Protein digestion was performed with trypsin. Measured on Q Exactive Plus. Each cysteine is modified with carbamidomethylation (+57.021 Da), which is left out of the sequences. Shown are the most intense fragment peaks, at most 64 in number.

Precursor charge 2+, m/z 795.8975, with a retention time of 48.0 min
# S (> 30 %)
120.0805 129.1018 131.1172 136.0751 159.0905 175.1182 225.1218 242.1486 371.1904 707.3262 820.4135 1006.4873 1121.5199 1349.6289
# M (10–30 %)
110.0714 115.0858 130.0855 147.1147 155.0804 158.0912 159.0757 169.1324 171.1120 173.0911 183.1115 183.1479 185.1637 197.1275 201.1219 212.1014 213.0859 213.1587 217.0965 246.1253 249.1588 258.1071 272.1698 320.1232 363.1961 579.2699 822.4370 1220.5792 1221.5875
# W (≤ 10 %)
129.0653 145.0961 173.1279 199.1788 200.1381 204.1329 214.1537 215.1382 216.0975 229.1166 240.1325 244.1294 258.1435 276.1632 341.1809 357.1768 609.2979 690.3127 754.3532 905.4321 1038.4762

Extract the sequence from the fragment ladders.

The precursor at m/z 795.8975 with charge 2+ has a neutral mass of 1589.780 Da.

y ladder, read from the C-terminal end, beginning with water plus a proton (19.018):
y1 175.1182: +156.1004 = R
y2 276.1632: +101.0450 = T
y3 363.1961: +87.0329 = S
y5 579.2699: +216.0738 = maybe D + T, or E + S; order not shown
y6 707.3262: +128.0563 = Q
y7 820.4135: +113.0873 = L/I
y8 1006.4873: +186.0738 = W
y9 1121.5199: +115.0326 = D
y10 1220.5792: +99.0593 = V
y11 1349.6289: +129.0497 = E
What is left from the last y ion to MH+: 241.16 = maybe L/I + Q; order not shown

b series, N-terminal end first, starting from the mass of a proton (1.007):
b2 242.1486: +241.1413 = maybe L/I + Q; order not shown
b3 371.1904: +129.0418 = E

That gives (241.1413 Da)EVDWLQ(216.0738 Da)STR; these steps do not settle the rest. Any L could be I.

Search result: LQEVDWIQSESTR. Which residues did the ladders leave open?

Gap 241.1413 -> LQ (241.143)
Gap 216.0738 -> SE (216.075)
Calculated mass 1589.769 Da; observed 1589.780 Da.

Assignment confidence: high
Labelled peaks:
ion	m/z
y1-NH3	158.0912
Imm-W	159.0905
y1	175.1182
internal EV-CO	201.1219
a2	214.1537
internal QS	216.0975
b2-NH3	225.1218
internal EV	229.1166
b2	242.1486
internal QE	258.1071
y2	276.1632
internal QEV	357.1768
y3	363.1961
b3	371.1904
y5	579.2699
y6	707.3262
y7	820.4135
y8	1006.4873
y9	1121.5199
y10	1220.5792
y10 M+1	1221.5875
y11	1349.6289